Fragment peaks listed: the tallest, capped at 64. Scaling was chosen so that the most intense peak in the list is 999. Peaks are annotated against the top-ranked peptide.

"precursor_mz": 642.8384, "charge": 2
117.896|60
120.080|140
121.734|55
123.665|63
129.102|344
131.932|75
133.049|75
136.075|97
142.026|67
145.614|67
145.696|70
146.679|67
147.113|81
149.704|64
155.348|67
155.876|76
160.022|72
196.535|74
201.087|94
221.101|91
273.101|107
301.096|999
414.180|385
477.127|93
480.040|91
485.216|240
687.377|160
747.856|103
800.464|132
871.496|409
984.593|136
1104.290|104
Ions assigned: y1-18 = 129.102, y1 = 147.113, a2 = 273.101, b2 = 301.096, b3 = 414.180, b4 = 485.216, y8 = 687.377, y9 = 800.464, y10 = 871.496
Sequence: M[+15.9949]H[+15.9949]IAIAGNIGAGK
Match confidence: 40%

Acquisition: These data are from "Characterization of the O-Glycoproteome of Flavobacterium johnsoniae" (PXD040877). Organism: Flavobacterium johnsoniae UW101. Sample conditions: strain: UW101; extract: SDS-PAGE gel bands, trypsin digest. Enzyme: trypsin. Instrument = Orbitrap Fusion Lumos.